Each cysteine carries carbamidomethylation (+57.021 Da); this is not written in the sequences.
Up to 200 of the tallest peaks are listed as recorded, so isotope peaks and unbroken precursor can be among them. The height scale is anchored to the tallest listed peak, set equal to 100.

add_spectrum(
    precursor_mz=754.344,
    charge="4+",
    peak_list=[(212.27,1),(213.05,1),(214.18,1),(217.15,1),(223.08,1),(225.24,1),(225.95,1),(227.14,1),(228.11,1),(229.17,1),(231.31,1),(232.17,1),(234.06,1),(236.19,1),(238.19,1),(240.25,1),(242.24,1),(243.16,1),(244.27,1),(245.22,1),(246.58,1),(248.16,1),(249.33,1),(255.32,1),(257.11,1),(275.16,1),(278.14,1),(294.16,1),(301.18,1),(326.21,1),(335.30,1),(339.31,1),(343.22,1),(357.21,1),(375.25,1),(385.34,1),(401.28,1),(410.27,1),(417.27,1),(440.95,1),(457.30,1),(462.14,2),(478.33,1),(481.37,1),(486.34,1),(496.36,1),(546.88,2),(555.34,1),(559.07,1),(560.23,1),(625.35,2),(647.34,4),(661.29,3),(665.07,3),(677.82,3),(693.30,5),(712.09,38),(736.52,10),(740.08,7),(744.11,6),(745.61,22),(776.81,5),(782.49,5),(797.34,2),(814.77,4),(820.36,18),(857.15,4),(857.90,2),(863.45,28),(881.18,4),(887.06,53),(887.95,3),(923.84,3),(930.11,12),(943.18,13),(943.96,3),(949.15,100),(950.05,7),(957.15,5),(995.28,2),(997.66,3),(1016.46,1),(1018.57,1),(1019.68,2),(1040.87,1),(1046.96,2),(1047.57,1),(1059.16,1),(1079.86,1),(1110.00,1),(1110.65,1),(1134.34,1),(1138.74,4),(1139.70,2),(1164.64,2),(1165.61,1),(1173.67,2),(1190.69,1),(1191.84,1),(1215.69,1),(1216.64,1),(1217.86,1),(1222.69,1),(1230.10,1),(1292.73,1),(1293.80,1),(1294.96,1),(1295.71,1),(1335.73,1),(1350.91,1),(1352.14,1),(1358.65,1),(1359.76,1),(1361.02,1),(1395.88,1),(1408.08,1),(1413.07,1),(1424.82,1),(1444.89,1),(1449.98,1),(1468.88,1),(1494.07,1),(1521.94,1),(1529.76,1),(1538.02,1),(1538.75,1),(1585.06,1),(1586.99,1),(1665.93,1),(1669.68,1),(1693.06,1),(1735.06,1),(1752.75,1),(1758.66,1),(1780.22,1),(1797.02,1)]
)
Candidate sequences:
1. GLGEAEIQNMIKEDHGAEAVCHFCGNK (very strong)
PTMs: only the fixed ones
Share of listed intensity explained: 55%
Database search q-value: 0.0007
Protein: 33 kDa chaperonin (hslO, A6QEG4)
Organism: Staphylococcus aureus
Observed mass: 3013.347 Da
Stretches of unproven order: G1-L2, G3-E4, Q8-I11, K12-D14, H15-E18, V20-H22, F23-K27
Annotated peaks:
546.88	y9^2+
625.35	y5
744.11	y13^2+
782.49	y20^3+
820.36	y21^3+
863.45	y22^3+
887.06	y23^3+
930.11	y16^2+
943.18	y25-H2O^3+ or y25-NH3^3+
949.15	y25^3+
997.66	b19^2+
1138.74	b11-H2O
1139.70	b11-H2O isotope

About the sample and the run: The sample originates from Staphylococcus aureus subsp. aureus str. Newman. Sample conditions: strain: Newman; material: cells; medium: chemically defined medium without methionine; treatment: methionine addition after methionine deprivation; dose: 10 mM methionine. The digest was prepared with trypsin. MS2 resolution: low (0.5 m/z tolerance).